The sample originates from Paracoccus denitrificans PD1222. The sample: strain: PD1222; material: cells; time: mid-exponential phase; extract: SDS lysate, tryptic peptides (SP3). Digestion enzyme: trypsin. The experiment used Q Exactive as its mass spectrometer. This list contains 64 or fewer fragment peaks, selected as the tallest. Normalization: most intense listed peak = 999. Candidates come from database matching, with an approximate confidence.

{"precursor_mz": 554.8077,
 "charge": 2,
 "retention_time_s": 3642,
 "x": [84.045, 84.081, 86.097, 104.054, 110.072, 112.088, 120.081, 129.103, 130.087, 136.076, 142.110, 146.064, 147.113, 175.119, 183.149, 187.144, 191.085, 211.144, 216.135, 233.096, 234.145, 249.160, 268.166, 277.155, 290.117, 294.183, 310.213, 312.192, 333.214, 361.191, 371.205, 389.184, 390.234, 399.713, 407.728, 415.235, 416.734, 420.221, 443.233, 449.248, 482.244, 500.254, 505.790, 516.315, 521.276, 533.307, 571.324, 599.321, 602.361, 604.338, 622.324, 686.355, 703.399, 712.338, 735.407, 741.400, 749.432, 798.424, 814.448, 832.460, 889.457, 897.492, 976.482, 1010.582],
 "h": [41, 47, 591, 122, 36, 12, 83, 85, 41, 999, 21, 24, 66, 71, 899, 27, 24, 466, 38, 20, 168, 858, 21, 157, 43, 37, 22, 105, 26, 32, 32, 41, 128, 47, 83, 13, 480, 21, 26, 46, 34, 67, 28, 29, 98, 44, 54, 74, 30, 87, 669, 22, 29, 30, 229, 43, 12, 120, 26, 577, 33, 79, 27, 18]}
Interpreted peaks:
mz,ion
84.081,immonium K-NH3
86.097,immonium L/I
104.054,immonium M
129.103,y1-H2O
130.087,y1-NH3
136.076,immonium Y
147.113,y1
183.149,int(PI-CO)
211.144,int(PI)
216.135,y2-H2O
233.096,int(TM)
234.145,y2
249.160,a2
277.155,b2
290.117,int(TMG)
294.183,int(PIT-H2O)
312.192,int(PIT)
333.214,y3
389.184,int(TMGV)
390.234,y4
407.728,y8-H2O^2
416.734,y8^2
443.233,int(PITM)
500.254,int(PITMG)
521.276,y5
599.321,int(PITMGV)
622.324,y6
735.407,y7
814.448,y8-H2O
832.460,y8
Candidate: LYPITMGVSK
Confidence in the match: 0.99
PTMs: none
Chemical formula: C51H85N11O14S
Calculated mass: 1107.5998 Da
Explained intensity: 85%
Backbone bonds with an ion: 8 of 9
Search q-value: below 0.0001
Protein match: Glucose-1-phosphate thymidylyltransferase (Pden_2119, A1B3W7)
Order taken from the database: L1-Y2